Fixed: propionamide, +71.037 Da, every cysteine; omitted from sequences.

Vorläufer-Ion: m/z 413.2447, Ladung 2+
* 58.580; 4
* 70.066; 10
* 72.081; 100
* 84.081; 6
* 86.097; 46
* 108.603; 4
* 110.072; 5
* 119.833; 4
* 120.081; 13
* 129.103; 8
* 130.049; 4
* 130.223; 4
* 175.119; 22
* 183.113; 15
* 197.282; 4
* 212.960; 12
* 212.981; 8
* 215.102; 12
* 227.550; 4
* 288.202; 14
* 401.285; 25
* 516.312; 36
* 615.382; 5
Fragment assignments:
ion	m/z
y1+ +R	175.119
y2+ +I	288.202
y3+ +L	401.285
y4+ +D	516.312
y5+ +V	615.382
a2+	183.113
VD internal	215.102
Imm-V	72.081
Imm-L/I	86.097
First choice: [Gln->pyro-Glu]-QVVDLIR (confidence 0.98)
PTMs: cyclisation to pyroglutamate on the N-terminus
Formula: C37H64N10O11
Theoretical neutral mass: 824.4756 Da
Precursor error: -0.9 ppm
Share of listed intensity explained: 75%
Observed mass: 824.475 Da

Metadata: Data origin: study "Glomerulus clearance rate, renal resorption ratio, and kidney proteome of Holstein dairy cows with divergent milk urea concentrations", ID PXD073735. organism=Bos taurus. Protein cleavage by trypsin. Tandem mass spectra were obtained on Q Exactive HF.